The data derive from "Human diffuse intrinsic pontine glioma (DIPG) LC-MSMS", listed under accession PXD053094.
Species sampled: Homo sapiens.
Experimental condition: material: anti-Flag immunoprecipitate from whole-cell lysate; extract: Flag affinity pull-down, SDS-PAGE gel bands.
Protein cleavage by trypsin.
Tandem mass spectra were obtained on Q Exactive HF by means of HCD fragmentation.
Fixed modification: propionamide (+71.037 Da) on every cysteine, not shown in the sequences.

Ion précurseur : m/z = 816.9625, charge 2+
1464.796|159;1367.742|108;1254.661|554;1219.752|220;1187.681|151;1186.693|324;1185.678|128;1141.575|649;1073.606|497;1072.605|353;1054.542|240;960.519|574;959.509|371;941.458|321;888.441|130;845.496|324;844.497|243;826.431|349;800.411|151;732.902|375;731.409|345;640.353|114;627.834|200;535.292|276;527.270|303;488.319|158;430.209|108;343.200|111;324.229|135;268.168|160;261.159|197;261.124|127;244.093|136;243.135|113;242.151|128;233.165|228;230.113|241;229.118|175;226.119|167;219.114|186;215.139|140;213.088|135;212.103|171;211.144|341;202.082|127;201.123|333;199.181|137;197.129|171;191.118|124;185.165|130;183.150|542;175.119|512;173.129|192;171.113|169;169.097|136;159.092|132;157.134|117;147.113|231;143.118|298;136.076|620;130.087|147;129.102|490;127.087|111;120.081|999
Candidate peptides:
* FATQLIDLGADISLR, 0.90
Mods: none; Elemental formula: C73H121N19O23; Protein: CAP-Gly domain-containing linker protein 4 (CLIP4, Q8N3C7); Position in protein: 131-145; Species: Homo sapiens; Residues whose order the peaks leave open: F1-A2, T3-Q4, I6-D7, A10-D11, I12-L14
Fragment assignments:
| m/z | ion |
|---|---|
| 175.119 | y1 |
| 488.319 | y4 |
| 731.409 | y7 |
| 844.497 | y8 |
| 1072.605 | y10 |
| 1185.678 | y11 |
| 219.114 | b2 |
| 959.509 | b9 |
| 430.209 | b4-18 |
| 191.118 | a2 |
| 242.151 | internal LGA |
| 244.093 | internal GAD |
| 343.200 | internal TQL |
| 120.081 | imm F |